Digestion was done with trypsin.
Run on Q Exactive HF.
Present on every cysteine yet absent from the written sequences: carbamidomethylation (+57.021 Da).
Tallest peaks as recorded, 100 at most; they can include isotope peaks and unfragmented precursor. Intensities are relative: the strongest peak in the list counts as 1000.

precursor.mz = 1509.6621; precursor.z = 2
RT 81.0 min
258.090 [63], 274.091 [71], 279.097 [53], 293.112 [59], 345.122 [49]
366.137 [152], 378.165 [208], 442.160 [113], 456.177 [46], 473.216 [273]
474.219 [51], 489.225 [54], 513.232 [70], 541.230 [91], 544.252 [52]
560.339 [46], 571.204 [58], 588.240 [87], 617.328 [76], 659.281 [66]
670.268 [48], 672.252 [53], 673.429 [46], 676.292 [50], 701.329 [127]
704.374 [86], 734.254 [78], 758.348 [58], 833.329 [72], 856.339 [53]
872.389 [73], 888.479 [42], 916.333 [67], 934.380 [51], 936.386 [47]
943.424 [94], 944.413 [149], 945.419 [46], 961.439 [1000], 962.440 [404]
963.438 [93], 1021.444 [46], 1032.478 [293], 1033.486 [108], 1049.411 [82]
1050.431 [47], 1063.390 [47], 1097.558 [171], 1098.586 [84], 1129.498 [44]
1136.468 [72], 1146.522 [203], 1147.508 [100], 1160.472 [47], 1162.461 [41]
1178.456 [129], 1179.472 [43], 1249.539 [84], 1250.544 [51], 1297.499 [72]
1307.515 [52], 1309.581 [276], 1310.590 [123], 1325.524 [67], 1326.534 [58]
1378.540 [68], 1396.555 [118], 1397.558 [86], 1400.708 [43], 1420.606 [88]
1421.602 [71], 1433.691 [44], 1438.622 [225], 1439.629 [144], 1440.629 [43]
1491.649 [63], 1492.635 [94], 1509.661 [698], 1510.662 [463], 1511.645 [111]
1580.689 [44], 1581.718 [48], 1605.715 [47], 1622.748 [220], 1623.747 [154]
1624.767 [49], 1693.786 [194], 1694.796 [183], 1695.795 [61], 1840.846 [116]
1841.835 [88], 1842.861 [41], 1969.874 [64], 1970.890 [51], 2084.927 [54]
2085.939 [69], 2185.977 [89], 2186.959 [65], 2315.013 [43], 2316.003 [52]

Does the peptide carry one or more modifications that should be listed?
None to report.

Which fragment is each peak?
y9	961.439
prec++	1509.661
y9 M+1	962.440
y10	1032.478
y12	1309.581
int PCSK	473.216
y13	1438.622
y15	1622.748
b3	378.165
y11	1146.522
y16	1693.786
y16 M+1	1694.796
y15 M+1	1623.747
y9-NH3	944.413
y13 M+1	1439.629
b9	1178.456
int PCSKDL	701.329
y12 M+1	1310.590
b11	1396.555
y17	1840.846
int YDY	442.160
y10 M+1	1033.486
y14-NH3	1492.635
y9-H2O	943.424
y9 M+2	963.438
b4	541.230
y20	2185.977
y13-H2O	1420.606
y17 M+1	1841.835
b11 M+1	1397.558
b8	1049.411
y6	617.328
b6	833.329
y13-H2O M+1	1421.602
a4	513.232
y19 M+1	2085.939
b11-H2O	1378.540
b10	1325.524
y18	1969.874
b12-H2O	1491.649
int PC	258.090
y16 M+2	1695.795
int YE	293.112
int DYYE	571.204
b10 M+1	1326.534
y5	489.225
y19	2084.927
int YD	279.097
b10-H2O	1307.515
y21 M+1	2316.003
y18 M+1	1970.890
b7	934.380
int PCSK M+1	474.219
int PCS	345.122
y15-NH3	1605.715
int YYE	456.177
y9-NH3 M+1	945.419
y11-NH3	1129.498
b13	1580.689
y21	2315.013
y13 M+2	1440.629

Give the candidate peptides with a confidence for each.
VYDYYETDEFAIAEYNAPCSKDLGNA (fairly confident, 90%)

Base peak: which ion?
The peak at m/z 961.439 belongs to y9, i.e. the last 9 residues (PCSKDLGNA), charge 1+.